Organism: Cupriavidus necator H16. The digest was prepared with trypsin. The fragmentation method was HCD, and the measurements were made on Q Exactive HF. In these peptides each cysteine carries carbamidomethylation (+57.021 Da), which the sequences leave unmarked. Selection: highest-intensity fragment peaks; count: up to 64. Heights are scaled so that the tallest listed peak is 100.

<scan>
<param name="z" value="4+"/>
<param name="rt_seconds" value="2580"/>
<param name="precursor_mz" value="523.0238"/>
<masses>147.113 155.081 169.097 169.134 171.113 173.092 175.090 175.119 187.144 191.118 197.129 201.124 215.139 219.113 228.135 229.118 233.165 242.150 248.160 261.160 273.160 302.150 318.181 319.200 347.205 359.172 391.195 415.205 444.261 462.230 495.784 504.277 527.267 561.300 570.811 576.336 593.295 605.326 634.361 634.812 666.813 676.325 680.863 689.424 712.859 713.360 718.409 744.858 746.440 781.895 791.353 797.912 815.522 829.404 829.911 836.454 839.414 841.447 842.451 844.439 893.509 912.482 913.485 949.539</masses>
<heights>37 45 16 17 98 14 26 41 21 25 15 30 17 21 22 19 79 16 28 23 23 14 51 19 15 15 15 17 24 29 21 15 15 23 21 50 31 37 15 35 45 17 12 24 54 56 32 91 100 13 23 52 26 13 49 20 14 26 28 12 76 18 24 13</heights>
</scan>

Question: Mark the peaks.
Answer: y1 +K (147.113) | y2 +T (248.160) | y3 +A (319.200) | y8 (844.439) | y11^2 +GFH (593.295) | y12^2 +M(ox) (666.813) | y14^2 +GV (744.858) | y16^2 +GL (829.911) | b2 +VA (171.113) | b3 +F (318.181) | b16^2 (829.404) | y11-CH4SO^2 (561.300) | y12-CH4SO^2 (634.812) | y14-CH4SO^2 (712.859) | y16-CH4SO^2 (797.912) | internal-GLG (228.135) | y14-CH4SO^2 13C (713.360)

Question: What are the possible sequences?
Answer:
* VAFLGLGVM(ox)GFHM(ox)AGHLATK | 0.99

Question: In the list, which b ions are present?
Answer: b2, b3 and b16.